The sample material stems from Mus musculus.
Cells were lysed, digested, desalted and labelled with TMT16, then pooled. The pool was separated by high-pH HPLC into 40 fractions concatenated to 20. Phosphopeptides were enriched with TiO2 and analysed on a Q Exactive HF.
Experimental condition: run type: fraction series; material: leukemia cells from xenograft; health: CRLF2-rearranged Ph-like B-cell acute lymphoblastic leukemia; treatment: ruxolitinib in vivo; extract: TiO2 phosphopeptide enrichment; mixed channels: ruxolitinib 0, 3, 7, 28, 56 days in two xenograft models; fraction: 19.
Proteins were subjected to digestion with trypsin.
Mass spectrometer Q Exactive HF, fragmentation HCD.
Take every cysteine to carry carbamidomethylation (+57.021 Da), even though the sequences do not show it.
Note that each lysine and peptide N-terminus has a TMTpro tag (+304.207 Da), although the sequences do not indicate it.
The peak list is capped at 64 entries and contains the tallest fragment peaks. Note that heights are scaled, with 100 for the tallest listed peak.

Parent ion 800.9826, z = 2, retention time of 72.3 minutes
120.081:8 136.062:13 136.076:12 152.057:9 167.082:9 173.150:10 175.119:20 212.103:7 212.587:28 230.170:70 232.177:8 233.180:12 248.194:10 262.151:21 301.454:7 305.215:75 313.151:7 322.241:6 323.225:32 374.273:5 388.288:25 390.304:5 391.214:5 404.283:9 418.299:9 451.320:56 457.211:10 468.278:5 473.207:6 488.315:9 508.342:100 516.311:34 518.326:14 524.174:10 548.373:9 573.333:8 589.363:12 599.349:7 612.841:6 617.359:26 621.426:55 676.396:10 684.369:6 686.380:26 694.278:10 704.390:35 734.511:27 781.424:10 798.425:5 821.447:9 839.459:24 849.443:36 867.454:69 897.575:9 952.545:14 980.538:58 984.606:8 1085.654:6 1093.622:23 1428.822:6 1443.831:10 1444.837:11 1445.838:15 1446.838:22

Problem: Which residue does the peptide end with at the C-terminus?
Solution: K = lysine.

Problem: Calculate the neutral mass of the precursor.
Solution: 1599.951 Da, from (m/z − 1.00728) × 2.

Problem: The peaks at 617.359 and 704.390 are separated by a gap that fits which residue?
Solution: The distance between the peaks is 87.031, which fits the residue mass of serine (S), 87.032.

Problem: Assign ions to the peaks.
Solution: 451.320 [y1 +K], 508.342 [y2 +G], 621.426 [y3 +I], 734.511 [y4 +I], 897.575 [y5 +Y], 984.606 [y6 +S], 1085.654 [y7 +T], 516.311 [b2 +PN], 617.359 [b3 +T], 704.390 [b4 +S], 867.454 [b5 +Y], 980.538 [b6 +I], 1093.622 [b7 +I], 599.349 [b3-H2O], 686.380 [b4-H2O], 849.443 [b5-H2O], 374.273 [a1], 488.315 [a2], 589.363 [a3], 676.396 [a4], 839.459 [a5], 952.545 [a6], 136.076 [immonium Y], 305.215 [cleaved tag]

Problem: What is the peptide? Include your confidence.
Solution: PNTSYIIGK
Certainty: 0.99
Competing matches: nothing close

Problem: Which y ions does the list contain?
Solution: y1, y2, y3, y4, y5, y6 and y7.

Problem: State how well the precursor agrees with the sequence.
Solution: The theoretical m/z is 800.9813, which gives an error of +1.6 ppm.

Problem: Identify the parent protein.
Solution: Complement C3 (C3, P01027), residues 1616 to 1624.

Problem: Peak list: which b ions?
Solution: b2, b3, b4, b5, b6 and b7.